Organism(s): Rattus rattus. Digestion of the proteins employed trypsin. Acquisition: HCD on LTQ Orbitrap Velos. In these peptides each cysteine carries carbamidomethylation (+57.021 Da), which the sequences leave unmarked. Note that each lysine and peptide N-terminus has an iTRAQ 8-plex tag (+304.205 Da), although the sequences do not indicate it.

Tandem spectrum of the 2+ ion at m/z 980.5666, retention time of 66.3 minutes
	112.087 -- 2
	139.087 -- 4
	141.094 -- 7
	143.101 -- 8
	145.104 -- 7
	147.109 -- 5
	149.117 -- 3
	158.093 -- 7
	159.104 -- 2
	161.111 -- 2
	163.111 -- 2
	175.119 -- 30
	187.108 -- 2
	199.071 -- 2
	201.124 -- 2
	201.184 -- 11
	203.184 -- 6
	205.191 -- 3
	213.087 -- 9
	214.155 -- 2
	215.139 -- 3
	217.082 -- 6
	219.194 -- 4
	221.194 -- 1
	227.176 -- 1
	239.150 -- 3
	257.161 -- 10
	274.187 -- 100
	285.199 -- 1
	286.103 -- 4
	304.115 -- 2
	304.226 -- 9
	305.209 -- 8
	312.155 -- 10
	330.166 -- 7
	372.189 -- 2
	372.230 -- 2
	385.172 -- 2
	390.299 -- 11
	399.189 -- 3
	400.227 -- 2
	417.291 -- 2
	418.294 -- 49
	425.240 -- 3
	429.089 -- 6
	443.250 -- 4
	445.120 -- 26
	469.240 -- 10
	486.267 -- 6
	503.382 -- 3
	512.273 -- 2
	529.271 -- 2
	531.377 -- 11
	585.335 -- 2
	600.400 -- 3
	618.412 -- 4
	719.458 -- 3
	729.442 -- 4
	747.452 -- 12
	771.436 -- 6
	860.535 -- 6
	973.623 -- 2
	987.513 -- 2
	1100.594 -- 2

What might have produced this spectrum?
LISEILSESVVPDVR (very strong)

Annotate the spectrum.
ion	m/z
immonium R-NH3	112.087
y1-NH3	158.093
y1	175.119
int SV	187.108
int SE-H2O	199.071
int IS	201.124
int PD	213.087
int SE	217.082
int IL	227.176
y2-NH3	257.161
y2	274.187
int SES-H2O	286.103
int SES	304.115
cleaved tag	305.209
int VPD	312.155
int ISE	330.166
y3-NH3	372.189
a1	390.299
b1	418.294
int ISEI	443.250
y4-NH3	469.240
y4	486.267
a2	503.382
b2	531.377
y5	585.335
b3-H2O	600.400
b3	618.412
a4	719.458
b4-H2O	729.442
b4	747.452
y7	771.436
b5	860.535
b6	973.623
y9	987.513
y10	1100.594

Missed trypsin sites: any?
None present.

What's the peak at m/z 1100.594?
m/z 1100.594 is identified as y10, representing the last 10 residues (LSESVVPDVR), charge 1+.